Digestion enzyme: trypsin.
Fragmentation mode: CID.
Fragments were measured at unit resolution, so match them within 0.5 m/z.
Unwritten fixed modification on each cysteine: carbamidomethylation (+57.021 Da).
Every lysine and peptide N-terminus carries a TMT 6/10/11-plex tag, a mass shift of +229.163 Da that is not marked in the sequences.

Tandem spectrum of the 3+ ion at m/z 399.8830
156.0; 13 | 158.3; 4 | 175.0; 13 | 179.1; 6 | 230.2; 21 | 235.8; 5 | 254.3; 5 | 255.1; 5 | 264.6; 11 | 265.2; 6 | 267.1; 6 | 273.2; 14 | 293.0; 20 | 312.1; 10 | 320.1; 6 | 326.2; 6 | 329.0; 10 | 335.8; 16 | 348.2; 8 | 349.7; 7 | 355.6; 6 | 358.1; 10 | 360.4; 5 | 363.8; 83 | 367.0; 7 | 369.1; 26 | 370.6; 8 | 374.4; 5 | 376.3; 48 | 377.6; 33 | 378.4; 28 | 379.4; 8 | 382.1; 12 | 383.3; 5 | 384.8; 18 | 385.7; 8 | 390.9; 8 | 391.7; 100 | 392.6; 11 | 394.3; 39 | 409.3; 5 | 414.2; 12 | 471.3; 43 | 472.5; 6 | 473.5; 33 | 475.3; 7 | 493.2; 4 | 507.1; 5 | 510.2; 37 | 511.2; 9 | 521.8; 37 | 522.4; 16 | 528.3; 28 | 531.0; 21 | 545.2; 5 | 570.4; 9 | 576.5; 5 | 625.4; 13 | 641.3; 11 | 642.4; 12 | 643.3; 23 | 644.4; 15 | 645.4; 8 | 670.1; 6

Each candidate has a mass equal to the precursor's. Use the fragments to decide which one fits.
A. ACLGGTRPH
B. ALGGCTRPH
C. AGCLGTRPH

ALGGCTRPH (B). For the b and y ions, the match counts are 6 for A, 12 for B and 6 for C.

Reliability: confident
Fragment assignments: 156.0 = y1 | 264.6 = b4(2+) | 273.2 = a1 | 335.8 = y5(2+) or b5-H2O(2+) | 394.3 = precursor-H2O(3+) | 409.3 = y3 | 414.2 = b2 | 471.3 = b3 | 472.5 = b3 iso1 | 473.5 = b7(2+) | 510.2 = y4 | 511.2 = y4 iso1 | 521.8 = b8(2+) | 528.3 = b4